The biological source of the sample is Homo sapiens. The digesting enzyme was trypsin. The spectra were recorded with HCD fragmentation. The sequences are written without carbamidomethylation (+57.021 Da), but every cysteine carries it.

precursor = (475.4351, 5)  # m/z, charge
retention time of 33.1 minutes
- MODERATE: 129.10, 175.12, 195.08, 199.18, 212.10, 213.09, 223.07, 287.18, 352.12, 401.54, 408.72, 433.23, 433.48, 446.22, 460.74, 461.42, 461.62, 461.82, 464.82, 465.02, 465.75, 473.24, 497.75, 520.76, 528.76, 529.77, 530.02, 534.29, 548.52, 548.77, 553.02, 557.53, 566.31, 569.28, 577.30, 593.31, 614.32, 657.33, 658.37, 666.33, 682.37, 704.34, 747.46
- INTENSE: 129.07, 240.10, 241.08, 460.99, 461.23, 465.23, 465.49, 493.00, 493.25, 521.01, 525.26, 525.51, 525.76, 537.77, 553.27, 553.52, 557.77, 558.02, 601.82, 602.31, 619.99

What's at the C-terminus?
R, arginine.

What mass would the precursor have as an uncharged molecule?
A neutral mass of 2372.139 Da follows from (m/z − 1.00728) × 5.

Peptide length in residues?
It has 18 residues.

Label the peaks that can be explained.
601.82 is y9++, 537.77 is y8++, 240.10 is b2-H2O+, 619.99 is y14+++, 241.08 is b2-NH3+, 287.18 is y4++, 473.24 is y7++, 577.30 is y13+++, 175.12 is y1+, 534.29 is y12+++, 401.54 is y9+++, 593.31 is y9-NH3++, 657.33 is y10-H2O++, 408.72 is y6++, 666.33 is y10++, 528.76 is y8-H2O++

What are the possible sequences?
EQEEQERLEKEEQDRLER
P(correct): 99%

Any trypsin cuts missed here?
The number of missed sites is 3: after R7, K10 and R15.

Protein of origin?
MAP7 domain-containing protein 2 (MAP7D2, Q96T17), residues 416 to 433.